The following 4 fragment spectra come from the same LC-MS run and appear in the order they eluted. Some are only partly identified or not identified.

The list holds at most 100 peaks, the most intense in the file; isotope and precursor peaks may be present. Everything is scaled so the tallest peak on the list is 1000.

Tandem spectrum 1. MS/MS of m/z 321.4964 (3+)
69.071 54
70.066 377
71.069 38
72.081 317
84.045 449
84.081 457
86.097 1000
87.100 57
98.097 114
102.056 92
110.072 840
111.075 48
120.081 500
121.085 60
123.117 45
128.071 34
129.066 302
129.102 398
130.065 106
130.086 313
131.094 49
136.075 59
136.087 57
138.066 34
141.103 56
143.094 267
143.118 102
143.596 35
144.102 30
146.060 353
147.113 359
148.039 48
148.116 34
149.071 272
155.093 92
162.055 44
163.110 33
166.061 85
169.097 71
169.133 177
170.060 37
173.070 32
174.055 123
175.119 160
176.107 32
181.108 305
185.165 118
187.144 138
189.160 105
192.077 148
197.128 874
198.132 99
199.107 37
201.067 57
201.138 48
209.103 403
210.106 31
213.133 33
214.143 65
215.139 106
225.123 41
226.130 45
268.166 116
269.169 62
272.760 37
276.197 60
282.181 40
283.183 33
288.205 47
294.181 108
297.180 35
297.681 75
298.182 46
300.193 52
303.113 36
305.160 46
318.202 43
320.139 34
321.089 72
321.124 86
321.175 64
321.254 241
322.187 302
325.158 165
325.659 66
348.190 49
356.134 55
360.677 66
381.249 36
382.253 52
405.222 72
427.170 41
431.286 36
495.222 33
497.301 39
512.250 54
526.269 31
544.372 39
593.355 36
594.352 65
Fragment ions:
* 147.113 = y1
* 294.181 = y2
* 512.250 = y3
* 325.158 = y4²⁺
* 360.677 = y5²⁺
* 129.102 = y1-H2O
* 130.086 = y1-NH3
* 495.222 = y3-NH3
* 225.123 = b2-H2O
* 102.056 = a1
* 215.139 = a2
* 322.187 = IAH internal
* 427.170 = AHW(diox) internal
* 84.045 = Imm-E-H2O
* 84.081 = Imm-K-NH3
* 86.097 = Imm-L/I
* 110.072 = Imm-H
* 120.081 = Imm-F
* 87.100 = Imm-L/I+i
* 111.075 = Imm-H+i
* 121.085 = Imm-F+i
* 148.116 = y1+i
* 325.659 = y4²⁺+i
Proposed peptide: EIAHW(diox)FK
Conf.: 0.75
Precursor neutral mass: 961.467 Da

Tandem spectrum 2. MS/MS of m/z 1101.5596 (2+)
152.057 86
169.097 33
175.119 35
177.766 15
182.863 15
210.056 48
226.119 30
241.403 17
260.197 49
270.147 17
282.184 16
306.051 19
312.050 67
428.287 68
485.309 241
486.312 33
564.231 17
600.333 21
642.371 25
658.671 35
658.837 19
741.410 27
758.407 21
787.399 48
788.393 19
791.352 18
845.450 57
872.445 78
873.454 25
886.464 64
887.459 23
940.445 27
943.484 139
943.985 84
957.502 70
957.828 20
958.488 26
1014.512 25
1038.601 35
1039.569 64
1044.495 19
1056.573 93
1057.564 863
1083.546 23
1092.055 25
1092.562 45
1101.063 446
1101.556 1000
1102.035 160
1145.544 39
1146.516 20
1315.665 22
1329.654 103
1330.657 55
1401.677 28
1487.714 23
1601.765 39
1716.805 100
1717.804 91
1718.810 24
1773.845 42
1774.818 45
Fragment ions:
* 260.197 = y2
* 428.287 = y4
* 485.309 = y5
* 600.333 = y6
* 872.445 = y9
* 1044.495 = y11
* 1145.544 = y12
* 1315.665 = y14
* 943.484 = y19²⁺
* 787.399 = b7
* 886.464 = b8
* 957.502 = b9
* 1056.573 = b10
* 1329.654 = b13
* 1487.714 = b15
* 1601.765 = b16
* 1716.805 = b17
* 1773.845 = b18
* 1092.055 = precursor-H2O²⁺
* 1101.063 = precursor²⁺
* 169.097 = PA internal
* 226.119 = GPA internal
* 282.184 = PAL internal
* 486.312 = y5+i
* 873.454 = y9+i
* 887.459 = b8+i
* 943.985 = y19²⁺+i
* 1092.562 = precursor-H2O²⁺+i
* 1101.556 = precursor²⁺+i
* 1330.657 = b13+i
* 1717.804 = b17+i
* 1718.810 = b17+2i
Proposed peptide: VTDSREVVAVTGDGTNDGPALK at M+1
Conf.: 0.99
Species: Caenorhabditis elegans
Precursor neutral mass: 2201.105 Da (M+1 peak)

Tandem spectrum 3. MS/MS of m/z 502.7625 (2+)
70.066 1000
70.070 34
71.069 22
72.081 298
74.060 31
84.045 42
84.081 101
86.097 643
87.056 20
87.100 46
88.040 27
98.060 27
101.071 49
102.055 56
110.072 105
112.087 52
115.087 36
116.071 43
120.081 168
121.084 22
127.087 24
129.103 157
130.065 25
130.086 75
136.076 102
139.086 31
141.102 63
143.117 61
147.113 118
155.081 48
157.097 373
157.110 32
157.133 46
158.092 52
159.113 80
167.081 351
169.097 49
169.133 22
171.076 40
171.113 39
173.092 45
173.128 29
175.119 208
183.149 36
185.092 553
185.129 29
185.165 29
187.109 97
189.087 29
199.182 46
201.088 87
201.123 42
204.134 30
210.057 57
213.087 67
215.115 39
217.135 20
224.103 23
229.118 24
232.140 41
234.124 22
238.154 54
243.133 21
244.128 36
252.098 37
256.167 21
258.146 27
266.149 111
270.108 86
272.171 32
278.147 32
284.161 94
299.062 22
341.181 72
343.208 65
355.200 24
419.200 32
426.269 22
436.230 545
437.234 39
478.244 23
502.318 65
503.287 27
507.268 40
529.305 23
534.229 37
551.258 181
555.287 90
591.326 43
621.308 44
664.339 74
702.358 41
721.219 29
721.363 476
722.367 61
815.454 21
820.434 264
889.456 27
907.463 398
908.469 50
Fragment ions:
* 175.119 = y1
* 272.171 = y2
* 343.208 = y3
* 555.287 = y5
* 278.147 = y5²⁺
* 702.358 = y6
* 189.087 = b2
* 157.110 = y1-H2O
* 158.092 = y1-NH3
* 171.076 = b2-H2O
* 284.161 = b3-H2O
* 70.066 = Imm-P
* 74.060 = Imm-T
* 86.097 = Imm-L/I
* 88.040 = Imm-D
* 112.087 = Imm-R-NH3
* 120.081 = Imm-F
* 71.069 = Imm-P+i
* 87.100 = Imm-L/I+i
* 121.084 = Imm-F+i
Proposed peptide: STLFPDAPR at M+1
Conf.: 0.50
Precursor neutral mass: 1003.510 Da (M+1 peak)

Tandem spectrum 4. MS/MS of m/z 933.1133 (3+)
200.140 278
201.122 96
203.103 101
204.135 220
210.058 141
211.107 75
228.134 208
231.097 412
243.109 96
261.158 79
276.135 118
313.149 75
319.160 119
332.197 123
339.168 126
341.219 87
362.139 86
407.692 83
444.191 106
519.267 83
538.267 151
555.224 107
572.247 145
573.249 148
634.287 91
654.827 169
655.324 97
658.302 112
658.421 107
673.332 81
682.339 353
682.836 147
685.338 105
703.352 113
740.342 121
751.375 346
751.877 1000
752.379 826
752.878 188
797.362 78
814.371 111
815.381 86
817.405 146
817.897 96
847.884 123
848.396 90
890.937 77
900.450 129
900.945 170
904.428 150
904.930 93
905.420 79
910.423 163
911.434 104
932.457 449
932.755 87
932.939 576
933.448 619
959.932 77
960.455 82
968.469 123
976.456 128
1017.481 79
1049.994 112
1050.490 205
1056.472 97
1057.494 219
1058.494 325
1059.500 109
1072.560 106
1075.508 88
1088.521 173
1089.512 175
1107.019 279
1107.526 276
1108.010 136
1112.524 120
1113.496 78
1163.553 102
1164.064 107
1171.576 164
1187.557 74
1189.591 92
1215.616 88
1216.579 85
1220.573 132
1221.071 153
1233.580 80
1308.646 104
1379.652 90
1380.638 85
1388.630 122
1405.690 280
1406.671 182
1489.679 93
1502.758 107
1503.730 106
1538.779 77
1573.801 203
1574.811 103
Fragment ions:
* 682.339 = y11²⁺
* 797.362 = y13²⁺
* 847.884 = y14²⁺
* 904.428 = y15²⁺
* 968.469 = y16²⁺
* 1049.994 = y17²⁺
* 1107.019 = y18²⁺
* 1163.553 = y19²⁺
* 1220.573 = y20²⁺
* 673.332 = y11-H2O²⁺
* 959.932 = y16-NH3²⁺
* 211.107 = b2-H2O
* 339.168 = b3-H2O
* 201.122 = a2
* 682.836 = y11²⁺+i
* 904.930 = y15²⁺+i
* 1050.490 = y17²⁺+i
* 1107.526 = y18²⁺+i
* 1164.064 = y19²⁺+i
* 1221.071 = y20²⁺+i
Proposed peptide: EVQNLNYQLTDDQRQYEAALNDR at M+1
Conf.: 0.90
Species: Caenorhabditis elegans
Precursor neutral mass: 2796.318 Da (M+1 peak)

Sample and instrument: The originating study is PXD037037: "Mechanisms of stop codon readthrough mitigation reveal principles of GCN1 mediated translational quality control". The study covers Caenorhabditis elegans and Homo sapiens. Digestion of the proteins employed trypsin. MS/MS on Q Exactive HF, fragmentation by HCD.